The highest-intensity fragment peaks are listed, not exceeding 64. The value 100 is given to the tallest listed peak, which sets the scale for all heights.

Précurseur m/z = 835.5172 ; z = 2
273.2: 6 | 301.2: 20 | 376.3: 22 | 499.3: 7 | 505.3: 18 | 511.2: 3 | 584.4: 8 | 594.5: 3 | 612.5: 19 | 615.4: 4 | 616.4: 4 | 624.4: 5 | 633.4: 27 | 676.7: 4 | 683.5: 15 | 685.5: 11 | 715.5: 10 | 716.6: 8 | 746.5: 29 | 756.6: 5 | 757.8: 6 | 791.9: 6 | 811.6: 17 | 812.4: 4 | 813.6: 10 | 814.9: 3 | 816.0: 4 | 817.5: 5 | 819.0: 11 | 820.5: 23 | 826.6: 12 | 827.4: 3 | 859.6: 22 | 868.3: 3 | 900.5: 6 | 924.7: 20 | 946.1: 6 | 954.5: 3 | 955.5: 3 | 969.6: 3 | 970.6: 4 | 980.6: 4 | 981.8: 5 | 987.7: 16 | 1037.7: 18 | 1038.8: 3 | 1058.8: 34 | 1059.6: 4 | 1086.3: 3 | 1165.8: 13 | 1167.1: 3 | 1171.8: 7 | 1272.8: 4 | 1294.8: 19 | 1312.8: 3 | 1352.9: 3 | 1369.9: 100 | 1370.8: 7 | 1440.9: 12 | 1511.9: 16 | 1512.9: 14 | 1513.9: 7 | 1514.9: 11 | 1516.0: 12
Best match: [TMT6plex]-APTIAQLLQEK[TMT6plex]
Probability correct: 99%
Calculated monoisotopic mass: 1669.0180 Da | Precursor error: +1.1 ppm | Bond coverage: 10 of 10 | From protein: Chromodomain-helicase-DNA-binding protein 6 (CHD6, Q8TD26) | Species: Homo sapiens | Order not shown by the fragments: none
Labelled peaks:
- 273.2: a1
- 301.2: b1
- 376.3: y1
- 499.3: b3
- 505.3: y2
- 584.4: a4
- 594.5: b4-H2O
- 612.5: b4
- 615.4: y3-H2O
- 616.4: y3-NH3
- 633.4: y3
- 683.5: b5
- 685.5: y10++
- 746.5: y4
- 811.6: b6
- 812.4: b6 13C
- 826.6: parent-H2O++
- 859.6: y5
- 924.7: b7
- 969.6: y6-H2O
- 970.6: y6-NH3
- 987.7: y6
- 1037.7: b8
- 1038.8: b8 13C
- 1058.8: y7
- 1059.6: y7 13C
- 1165.8: b9
- 1171.8: y8
- 1272.8: y9
- 1294.8: b10
- 1352.9: y10-NH3
- 1369.9: y10
- 1370.8: y10 13C

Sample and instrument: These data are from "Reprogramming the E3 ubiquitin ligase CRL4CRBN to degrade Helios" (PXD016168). The sample is from Homo sapiens. Proteolysis was carried out with trypsin. Fragmentation by CID; spectra measured on Orbitrap Fusion Lumos. Low-resolution MS/MS; allow 0.5 m/z on fragment masses.